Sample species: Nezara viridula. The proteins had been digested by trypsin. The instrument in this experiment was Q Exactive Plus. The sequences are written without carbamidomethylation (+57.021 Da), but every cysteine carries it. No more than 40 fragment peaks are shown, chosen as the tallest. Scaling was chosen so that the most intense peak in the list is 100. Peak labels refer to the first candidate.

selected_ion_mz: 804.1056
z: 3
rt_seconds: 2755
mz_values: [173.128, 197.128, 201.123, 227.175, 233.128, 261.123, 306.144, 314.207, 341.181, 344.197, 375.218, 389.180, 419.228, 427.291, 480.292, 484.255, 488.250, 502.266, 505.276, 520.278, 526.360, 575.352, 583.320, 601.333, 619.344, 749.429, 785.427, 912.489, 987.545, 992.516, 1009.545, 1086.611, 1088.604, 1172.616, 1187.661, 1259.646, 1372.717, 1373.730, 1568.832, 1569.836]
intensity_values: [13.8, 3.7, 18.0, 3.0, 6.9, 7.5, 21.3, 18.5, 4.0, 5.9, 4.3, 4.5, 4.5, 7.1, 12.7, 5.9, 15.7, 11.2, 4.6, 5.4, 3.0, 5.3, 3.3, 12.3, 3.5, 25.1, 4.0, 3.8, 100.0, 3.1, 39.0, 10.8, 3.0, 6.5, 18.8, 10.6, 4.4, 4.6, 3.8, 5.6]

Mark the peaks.
480.29 is y4, 749.43 is y7, 375.22 is y7²⁺, 912.49 is y8, 1009.55 is y9, 505.28 is y9²⁺, 1172.62 is y10, 1259.65 is y11, 1372.72 is y12, 1568.83 is y14, 992.52 is y18²⁺, 201.12 is b2, 314.21 is b3, 427.29 is b4, 526.36 is b5, 173.13 is a2, 1373.73 is y12+i, 1569.84 is y14+i

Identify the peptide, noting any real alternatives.
#1 SLILVNSDPVLSYPYPTAPHVK - 99%
Probably mixed in: SAFITVPISDVTISR [z=2] - 306.14 is b3, 419.23 is b4, 520.28 is b5, 575.35 is y5, 619.34 is b6, 987.55 is y9, 1086.61 is y10, 1187.66 is y11